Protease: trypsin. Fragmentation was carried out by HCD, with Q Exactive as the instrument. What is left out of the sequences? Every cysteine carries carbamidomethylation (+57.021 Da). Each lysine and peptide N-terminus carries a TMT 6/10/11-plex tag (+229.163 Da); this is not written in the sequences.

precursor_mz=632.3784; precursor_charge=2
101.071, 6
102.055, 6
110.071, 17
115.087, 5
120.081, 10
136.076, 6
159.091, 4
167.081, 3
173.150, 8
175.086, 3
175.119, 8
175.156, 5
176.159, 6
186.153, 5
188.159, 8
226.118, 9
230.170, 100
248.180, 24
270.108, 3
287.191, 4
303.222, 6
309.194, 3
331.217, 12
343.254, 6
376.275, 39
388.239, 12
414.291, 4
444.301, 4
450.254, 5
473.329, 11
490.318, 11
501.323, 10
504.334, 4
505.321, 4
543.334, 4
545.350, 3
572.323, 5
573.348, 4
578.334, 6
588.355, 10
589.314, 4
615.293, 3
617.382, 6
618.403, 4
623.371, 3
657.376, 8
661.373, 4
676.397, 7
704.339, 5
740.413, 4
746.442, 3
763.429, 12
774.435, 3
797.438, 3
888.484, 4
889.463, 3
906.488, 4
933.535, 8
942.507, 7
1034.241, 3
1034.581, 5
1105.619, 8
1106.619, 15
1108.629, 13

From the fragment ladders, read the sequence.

From precursor m/z 632.3784 and charge 2+, the neutral mass comes to 1262.742 Da.

Reading the y ions from the C-terminus, with water plus a proton (19.018) as the start:
y1 376.275: +357.257 = K(+229.16)
y2 490.318: +114.043 = N
y3 676.397: +186.079 = W
y4 763.429: +87.032 = S
y6 933.535: +170.106 = a gap, perhaps A + V, or G + L/I
MH+ exceeds the last y ion by 330.21, corresponding to T with the terminal +229.16

Series: b; read from: N-terminus; start: a proton (1.007):
b1 331.217: +330.210 = T with the terminal +229.16
b2 388.239: +57.022 = G
b3 501.323: +113.084 = L/I
b4 588.355: +87.032 = S
b5 774.435: +186.080 = W
b6 888.484: +114.049 = N
From the end of the b ladder to the whole peptide (MH+, less water): 357.25 = K(+229.16)

Calculated mass 1262.739 Da; matched peptide TGISWNK. The ladders do not distinguish L from I.

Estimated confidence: 99%
Ion assignments: 230.170: intact tag, 376.275: y(1), 388.239: b(2), 763.429: y(4), 331.217: b(1), 473.329: a(3), 490.318: y(2), 501.323: b(3), 588.355: b(4), 933.535: y(6), 676.397: y(3), 303.222: a(1), 888.484: b(6), 159.091: imm W, 623.371: precursor-18^2, 746.442: a(5), 774.435: b(5)